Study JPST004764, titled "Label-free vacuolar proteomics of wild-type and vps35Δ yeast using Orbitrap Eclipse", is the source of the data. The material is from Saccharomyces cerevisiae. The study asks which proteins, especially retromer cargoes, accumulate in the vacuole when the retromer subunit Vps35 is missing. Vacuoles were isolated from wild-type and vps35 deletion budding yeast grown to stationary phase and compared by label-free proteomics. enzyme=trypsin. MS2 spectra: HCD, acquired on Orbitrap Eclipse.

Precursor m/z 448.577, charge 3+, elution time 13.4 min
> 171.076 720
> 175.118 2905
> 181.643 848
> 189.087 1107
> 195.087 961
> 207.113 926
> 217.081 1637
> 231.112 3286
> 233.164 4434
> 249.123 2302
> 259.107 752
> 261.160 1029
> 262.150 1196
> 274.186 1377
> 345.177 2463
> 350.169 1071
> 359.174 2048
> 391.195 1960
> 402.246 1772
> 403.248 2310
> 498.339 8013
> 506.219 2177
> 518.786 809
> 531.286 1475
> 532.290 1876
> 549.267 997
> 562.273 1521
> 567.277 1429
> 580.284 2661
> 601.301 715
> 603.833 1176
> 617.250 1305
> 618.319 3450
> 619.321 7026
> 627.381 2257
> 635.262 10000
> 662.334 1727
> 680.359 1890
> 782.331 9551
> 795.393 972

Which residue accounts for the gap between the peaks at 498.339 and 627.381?
That is a gap of 129.042, so it matches glutamate (E) (residue mass 129.043).

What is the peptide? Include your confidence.
HGLAGGSHEPIIR
Est. probability: 85%
Alternative assignments: HGLAGGSHEPLIR (10%)

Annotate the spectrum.
175.118 y1 | 195.087 b2 | 350.169 b8-H2O(2+) | 359.174 b8(2+) | 498.339 y4 | 562.273 b7-H2O | 580.284 b7 | 603.833 y12(2+) | 627.381 y5

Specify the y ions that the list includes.
y1, y4, y5 and y12.